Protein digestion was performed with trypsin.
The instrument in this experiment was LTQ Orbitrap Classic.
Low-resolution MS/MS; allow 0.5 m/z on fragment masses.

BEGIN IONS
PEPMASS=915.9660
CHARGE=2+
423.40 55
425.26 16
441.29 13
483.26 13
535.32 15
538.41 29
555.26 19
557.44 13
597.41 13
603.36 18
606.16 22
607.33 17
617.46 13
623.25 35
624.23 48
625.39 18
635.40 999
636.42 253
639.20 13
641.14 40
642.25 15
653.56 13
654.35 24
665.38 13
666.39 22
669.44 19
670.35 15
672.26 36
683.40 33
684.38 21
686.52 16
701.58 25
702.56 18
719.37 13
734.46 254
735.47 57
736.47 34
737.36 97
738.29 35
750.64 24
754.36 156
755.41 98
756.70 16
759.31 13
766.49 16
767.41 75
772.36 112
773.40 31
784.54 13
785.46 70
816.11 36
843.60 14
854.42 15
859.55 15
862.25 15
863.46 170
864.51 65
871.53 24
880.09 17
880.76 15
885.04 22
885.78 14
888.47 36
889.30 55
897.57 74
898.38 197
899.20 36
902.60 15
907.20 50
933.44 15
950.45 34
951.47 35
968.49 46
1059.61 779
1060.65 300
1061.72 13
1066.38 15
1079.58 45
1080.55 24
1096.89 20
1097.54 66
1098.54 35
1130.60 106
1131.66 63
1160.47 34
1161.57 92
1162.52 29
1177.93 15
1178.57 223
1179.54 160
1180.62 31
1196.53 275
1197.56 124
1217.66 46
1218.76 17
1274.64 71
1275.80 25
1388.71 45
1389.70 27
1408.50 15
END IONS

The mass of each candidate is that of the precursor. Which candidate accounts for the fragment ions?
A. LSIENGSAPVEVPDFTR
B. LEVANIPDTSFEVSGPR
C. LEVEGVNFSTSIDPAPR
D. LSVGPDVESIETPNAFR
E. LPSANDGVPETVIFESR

Choice A (LSIENGSAPVEVPDFTR). Matches among the b and y ions: 20 for A, 2 for B, 4 for C, 4 for D and 8 for E.

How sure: confident, 99%
Assigned peaks: 635.40 = y5 | 1059.61 = y9 | 1060.65 = y9 iso1 | 1196.53 = b12 | 734.46 = y6 | 636.42 = y5 iso1 | 1178.57 = b12-H2O | 863.46 = y7 | 1179.54 = b12-H2O iso1 | 754.36 = b8-H2O | 1197.56 = b12 iso1 | 772.36 = b8 | 1130.60 = y10 | 1274.64 = y12 | 1097.54 = b11 | 864.51 = y7 iso1 | 1131.66 = y10 iso1 | 735.47 = y6 iso1 | 1217.66 = y11 | 968.49 = b10 | 1079.58 = b11-H2O | 1388.71 = y13 | 816.11 = y15(2+) | 951.47 = b10-NH3 | 1098.54 = b11 iso1 | 950.45 = b10-H2O | 683.40 = b7-H2O | 773.40 = b8 iso1 | 538.41 = y4 | 1389.70 = y13 iso1 | 1218.76 = y11 iso1